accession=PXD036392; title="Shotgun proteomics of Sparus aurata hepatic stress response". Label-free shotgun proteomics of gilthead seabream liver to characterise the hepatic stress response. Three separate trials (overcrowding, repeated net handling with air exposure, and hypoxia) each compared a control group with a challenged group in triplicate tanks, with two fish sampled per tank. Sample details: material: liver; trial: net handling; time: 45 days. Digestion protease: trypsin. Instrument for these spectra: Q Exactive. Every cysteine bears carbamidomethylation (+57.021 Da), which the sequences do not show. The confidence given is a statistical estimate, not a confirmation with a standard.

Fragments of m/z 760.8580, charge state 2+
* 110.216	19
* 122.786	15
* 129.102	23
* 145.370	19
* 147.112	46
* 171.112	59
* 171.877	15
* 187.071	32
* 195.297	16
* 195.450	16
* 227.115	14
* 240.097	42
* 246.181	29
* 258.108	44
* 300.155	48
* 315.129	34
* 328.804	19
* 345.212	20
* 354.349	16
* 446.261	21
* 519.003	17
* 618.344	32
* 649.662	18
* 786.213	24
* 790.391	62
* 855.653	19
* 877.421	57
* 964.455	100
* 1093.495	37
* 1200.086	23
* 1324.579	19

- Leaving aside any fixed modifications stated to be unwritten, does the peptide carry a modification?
  No, nothing to report.

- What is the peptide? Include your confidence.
  LGEQESSGDTAAEVK (0.99)

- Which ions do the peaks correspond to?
  129.102	y1-H2O
147.112	y1
171.112	b2
187.071	GE internal
240.097	EQ-H2O internal
246.181	y2
258.108	EQ internal
300.155	b3
315.129	GEQ internal
446.261	y4
618.344	y6
790.391	y8
877.421	y9
964.455	y10
1093.495	y11

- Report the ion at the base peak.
  Peak at m/z 964.455, assigned y10: the last 10 residues (SSGDTAAEVK), charge 1+.

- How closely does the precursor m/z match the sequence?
  From the calculated m/z, 760.8574, an error of +0.8 ppm follows.

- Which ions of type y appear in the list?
  y1, y2, y4, y6, y8, y9, y10 and y11.